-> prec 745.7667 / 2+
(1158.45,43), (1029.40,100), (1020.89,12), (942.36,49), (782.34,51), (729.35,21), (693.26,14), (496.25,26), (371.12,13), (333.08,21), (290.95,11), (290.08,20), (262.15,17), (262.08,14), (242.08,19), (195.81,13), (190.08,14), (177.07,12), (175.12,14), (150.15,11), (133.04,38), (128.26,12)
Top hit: DGC(+57.02)ESC(+57.02)GNDSFSR
Posterior probability: 0.99
Chemical formula: C55H83N19O26S2
Theoretical neutral mass: 1489.5198 Da
Intensity explained: 72%
Bond coverage: 7 of 12
Observed mass: 1489.519 Da
Fragment ions:
(1158.45,43) <y10>, (1029.40,100) <y9>, (1020.89,12) <?>, (942.36,49) <y8>, (782.34,51) <y7>, (729.35,21) <?>, (693.26,14) <?>, (496.25,26) <y4>, (371.12,13) <?>, (333.08,21) <b3>, (290.95,11) <?>, (290.08,20) <internal-C(+57.02)E>, (262.15,17) <y2>, (262.08,14) <internal-C(+57.02)E-CO>, (242.08,19) <?>, (195.81,13) <?>, (190.08,14) <?>, (177.07,12) <?>, (175.12,14) <y1>, (150.15,11) <?>, (133.04,38) <imm. C(cam)>, (128.26,12) <?>

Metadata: Recorded for this sample: organism: bacterioplankton community (unclassified bacteria); material: seawater, 0.2-3 µm filter fraction (free-living bacteria); setting: coastal North Sea, 1 m depth, spring phytoplankton bloom; time: sampling day 7; time of day: 9 pm (late); fraction: gel slice 20. enzyme=trypsin. The instrument was Q Exactive, and the fragmentation method was HCD.